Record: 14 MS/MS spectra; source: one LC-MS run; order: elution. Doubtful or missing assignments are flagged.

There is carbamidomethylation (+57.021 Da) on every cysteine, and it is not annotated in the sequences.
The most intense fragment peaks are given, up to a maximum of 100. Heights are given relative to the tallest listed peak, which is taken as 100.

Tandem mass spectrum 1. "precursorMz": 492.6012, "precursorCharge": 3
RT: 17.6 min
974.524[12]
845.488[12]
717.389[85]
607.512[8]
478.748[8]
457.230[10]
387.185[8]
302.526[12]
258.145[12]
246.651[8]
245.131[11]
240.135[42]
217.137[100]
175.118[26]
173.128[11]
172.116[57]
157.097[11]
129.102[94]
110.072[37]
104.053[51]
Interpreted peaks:
* 104.053 = imm. M
* 129.102 = internal GV-CO
* 157.097 = internal GV
* 175.118 = y1
* 217.137 = a2
* 240.135 = internal EK-H2O
* 245.131 = b2
* 258.145 = internal EK
* 387.185 = internal TGVE
* 717.389 = y7
* 845.488 = y8
* 974.524 = y9
Best candidate: MLTGVEKPTSGTVR (good)
Calculated mass: 1474.7814 Da
Mass error: +0.3 ppm
Measured neutral mass: 1474.782 Da

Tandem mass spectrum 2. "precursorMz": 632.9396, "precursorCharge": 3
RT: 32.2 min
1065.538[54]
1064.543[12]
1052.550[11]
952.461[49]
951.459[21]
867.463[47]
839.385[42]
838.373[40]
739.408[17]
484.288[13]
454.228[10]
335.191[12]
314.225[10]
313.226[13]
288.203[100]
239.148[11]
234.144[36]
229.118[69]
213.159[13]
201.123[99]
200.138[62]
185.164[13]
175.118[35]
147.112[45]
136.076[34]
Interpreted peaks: none
Best candidate: unknown
Measured neutral mass: 1895.797 Da

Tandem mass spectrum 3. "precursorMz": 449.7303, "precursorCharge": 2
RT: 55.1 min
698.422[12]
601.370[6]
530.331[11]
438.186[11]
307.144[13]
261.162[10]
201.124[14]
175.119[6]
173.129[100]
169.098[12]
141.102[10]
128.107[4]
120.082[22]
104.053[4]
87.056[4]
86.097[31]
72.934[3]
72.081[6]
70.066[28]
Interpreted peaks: none
Best candidate: no reliable match
Measured neutral mass: 897.446 Da

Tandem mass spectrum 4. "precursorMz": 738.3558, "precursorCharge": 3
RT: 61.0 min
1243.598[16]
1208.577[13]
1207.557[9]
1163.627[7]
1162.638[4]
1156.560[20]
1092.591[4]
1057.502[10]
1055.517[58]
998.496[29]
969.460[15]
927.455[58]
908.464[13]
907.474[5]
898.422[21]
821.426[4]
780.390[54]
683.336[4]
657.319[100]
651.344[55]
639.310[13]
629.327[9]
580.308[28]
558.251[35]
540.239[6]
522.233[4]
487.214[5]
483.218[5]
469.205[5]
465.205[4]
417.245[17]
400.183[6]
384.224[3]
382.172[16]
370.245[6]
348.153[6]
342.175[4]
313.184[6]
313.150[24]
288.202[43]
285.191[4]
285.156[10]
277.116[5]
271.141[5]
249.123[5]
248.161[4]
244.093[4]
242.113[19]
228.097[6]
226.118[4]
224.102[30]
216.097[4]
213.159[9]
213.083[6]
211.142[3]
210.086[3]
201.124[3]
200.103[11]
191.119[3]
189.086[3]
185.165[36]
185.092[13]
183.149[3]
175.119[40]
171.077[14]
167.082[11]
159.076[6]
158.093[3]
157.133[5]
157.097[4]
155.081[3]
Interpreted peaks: none
Best candidate: unassigned
Measured neutral mass: 2212.046 Da

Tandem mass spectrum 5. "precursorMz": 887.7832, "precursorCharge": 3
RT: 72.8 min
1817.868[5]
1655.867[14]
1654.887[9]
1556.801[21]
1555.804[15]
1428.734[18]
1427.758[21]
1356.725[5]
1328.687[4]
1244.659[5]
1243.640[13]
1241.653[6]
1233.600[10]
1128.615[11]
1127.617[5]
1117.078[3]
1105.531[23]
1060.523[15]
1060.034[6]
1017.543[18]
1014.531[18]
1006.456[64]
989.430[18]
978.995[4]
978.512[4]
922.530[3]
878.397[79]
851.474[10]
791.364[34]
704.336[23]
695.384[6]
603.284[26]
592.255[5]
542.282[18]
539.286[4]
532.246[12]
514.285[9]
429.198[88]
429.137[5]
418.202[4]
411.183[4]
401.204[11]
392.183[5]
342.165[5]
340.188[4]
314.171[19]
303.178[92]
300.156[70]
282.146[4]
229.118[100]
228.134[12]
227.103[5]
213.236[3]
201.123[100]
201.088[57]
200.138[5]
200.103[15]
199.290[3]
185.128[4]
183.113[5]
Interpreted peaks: none
Best candidate: unassigned
Measured neutral mass: 2660.328 Da
Part of the spectrum fits: DLAEIYGVRPEIAQVQSSTANDGAR (3+), giving b2 229.118, b3 300.156, y3 303.178, y4 418.202, b4 429.198, y5 532.246, b5 542.282, y6 603.284, y7 704.336, y8 791.364, y9 878.397, y10 1006.456, b9 1017.543, b11 1243.640, b12 1356.725, b13 1427.758, b14 1555.804, b15 1654.887

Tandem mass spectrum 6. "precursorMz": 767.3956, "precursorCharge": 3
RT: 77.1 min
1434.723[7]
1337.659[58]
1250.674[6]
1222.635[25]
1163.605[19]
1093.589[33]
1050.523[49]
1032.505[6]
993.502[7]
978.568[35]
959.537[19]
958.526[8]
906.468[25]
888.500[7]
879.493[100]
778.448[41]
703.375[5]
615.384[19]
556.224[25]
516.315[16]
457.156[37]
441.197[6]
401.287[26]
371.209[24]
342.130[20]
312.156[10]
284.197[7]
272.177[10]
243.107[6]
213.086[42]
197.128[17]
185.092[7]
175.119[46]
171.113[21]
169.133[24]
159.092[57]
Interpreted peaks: none
Best candidate: unassigned
Measured neutral mass: 2299.165 Da

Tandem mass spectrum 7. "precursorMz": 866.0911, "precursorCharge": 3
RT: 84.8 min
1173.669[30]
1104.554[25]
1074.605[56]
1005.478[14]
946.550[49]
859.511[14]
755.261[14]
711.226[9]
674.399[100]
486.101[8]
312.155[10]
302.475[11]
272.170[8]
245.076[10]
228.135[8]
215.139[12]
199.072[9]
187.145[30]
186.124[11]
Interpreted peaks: none
Best candidate: no reliable match
Measured neutral mass: 2595.251 Da

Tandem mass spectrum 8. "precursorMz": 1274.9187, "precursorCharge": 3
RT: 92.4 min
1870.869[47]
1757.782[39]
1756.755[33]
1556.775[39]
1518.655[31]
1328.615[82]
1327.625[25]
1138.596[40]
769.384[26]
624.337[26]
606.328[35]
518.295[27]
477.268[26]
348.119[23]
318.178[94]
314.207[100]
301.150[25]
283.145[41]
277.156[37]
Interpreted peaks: none
Best candidate: no reliable match
Measured neutral mass: 3821.734 Da

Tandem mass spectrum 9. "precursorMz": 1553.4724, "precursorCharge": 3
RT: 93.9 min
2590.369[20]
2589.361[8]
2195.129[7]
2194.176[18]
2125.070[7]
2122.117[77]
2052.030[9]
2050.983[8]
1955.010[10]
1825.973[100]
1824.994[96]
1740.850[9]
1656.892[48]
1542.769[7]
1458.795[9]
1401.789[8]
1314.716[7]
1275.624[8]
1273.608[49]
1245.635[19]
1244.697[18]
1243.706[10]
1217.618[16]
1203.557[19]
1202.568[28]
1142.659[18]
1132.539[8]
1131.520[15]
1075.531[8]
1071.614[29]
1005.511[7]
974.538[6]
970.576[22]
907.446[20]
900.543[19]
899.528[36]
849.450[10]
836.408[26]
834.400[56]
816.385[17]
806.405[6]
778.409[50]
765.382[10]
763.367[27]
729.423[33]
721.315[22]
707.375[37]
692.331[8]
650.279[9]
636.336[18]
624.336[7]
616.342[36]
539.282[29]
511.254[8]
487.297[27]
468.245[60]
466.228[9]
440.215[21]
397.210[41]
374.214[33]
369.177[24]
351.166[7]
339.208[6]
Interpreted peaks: none
Best candidate: not identified
Measured neutral mass: 4657.395 Da

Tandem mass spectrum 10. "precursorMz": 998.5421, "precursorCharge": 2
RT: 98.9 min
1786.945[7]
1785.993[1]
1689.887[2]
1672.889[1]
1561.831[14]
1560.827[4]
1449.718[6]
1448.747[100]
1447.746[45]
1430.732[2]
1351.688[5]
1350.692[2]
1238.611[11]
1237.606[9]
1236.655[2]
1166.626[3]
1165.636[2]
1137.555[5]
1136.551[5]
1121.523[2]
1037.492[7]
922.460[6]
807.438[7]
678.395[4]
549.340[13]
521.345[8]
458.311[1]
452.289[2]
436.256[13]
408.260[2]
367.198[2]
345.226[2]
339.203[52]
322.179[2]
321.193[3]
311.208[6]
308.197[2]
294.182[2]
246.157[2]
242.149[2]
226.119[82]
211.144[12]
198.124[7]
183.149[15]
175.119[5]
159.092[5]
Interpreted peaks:
* 175.119 = y1
* 183.149 = a2
* 211.144 = b2
* 246.157 = y2
* 308.197 = b3
* 339.203 = internal LPQ
* 345.226 = y3
* 408.260 = a4
* 436.256 = b4
* 452.289 = internal LPQL
* 458.311 = y4
* 521.345 = a5
* 549.340 = b5
* 678.395 = y6
* 807.438 = y7
* 922.460 = y8
* 1037.492 = y9
* 1136.551 = y10
* 1137.555 = y10 iso1
* 1237.606 = y11
* 1238.611 = y11 iso1
* 1350.692 = y12
* 1447.746 = y13
* 1560.827 = y14
Best candidate: PLPQLPITVDDEGYLVAR (good)
Calculated mass: 1995.0677 Da
Mass error: +1.0 ppm
Measured neutral mass: 1995.070 Da

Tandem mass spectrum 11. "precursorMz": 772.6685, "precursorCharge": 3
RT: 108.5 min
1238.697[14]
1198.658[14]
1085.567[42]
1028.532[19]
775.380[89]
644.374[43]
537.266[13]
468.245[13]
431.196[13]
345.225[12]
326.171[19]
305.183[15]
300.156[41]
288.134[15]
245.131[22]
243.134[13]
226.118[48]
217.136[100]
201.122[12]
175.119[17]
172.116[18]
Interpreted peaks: none
Best candidate: no confident match
Measured neutral mass: 2314.984 Da

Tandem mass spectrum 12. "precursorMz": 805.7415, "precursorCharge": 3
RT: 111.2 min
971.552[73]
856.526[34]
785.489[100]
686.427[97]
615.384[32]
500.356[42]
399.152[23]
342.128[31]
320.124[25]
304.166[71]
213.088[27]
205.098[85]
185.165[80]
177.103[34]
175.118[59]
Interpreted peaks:
* 175.118 = y1
* 177.103 = internal GF-CO
* 185.165 = a2
* 205.098 = internal GF
* 213.088 = internal PD
* 320.124 = internal DGF
* 342.128 = internal PDE
* 399.152 = internal PDEG
* 500.356 = y4
* 615.384 = y5
* 686.427 = y6
* 785.489 = y7
* 856.526 = y8
* 971.552 = y9
Best candidate: VIDGFDVPDEGATQDAVADLLVR (tentative) or VIDGFDVPEDGATQDAVADLIVR (speculative)
The fragments do not clearly separate these candidates.
Measured neutral mass: 2414.203 Da

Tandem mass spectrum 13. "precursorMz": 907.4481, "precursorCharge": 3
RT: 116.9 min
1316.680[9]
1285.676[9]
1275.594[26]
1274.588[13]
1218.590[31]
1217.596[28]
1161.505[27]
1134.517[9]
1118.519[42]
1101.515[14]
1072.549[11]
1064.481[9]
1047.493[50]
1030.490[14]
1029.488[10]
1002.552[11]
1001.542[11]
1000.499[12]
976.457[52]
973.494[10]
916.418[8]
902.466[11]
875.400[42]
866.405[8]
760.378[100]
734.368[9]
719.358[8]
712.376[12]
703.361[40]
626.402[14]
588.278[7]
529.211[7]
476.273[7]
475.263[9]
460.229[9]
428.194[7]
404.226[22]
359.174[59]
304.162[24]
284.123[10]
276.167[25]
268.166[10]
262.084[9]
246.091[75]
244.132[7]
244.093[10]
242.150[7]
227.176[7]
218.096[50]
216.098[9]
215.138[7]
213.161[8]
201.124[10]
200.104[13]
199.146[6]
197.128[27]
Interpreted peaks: none
Best candidate: no confident match
Measured neutral mass: 2719.322 Da

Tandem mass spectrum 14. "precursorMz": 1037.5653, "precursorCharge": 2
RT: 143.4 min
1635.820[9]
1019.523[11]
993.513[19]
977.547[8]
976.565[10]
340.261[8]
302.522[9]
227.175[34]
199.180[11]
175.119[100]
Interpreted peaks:
* 175.119 = y1
* 199.180 = a2
* 227.175 = b2
* 340.261 = b3
* 1635.820 = y14
Best candidate: IIIVVREDAEFVEDALSR (tentative)
Measured neutral mass: 2073.116 Da

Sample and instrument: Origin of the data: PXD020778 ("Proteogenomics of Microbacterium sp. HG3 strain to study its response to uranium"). Organism of origin: Microbacterium sp. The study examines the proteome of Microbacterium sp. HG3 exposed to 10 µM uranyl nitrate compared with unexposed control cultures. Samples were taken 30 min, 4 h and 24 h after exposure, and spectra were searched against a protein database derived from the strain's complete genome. Sample details: strain: HG3. Proteins were cut into peptides with trypsin. The instrument in this experiment was Q Exactive HF.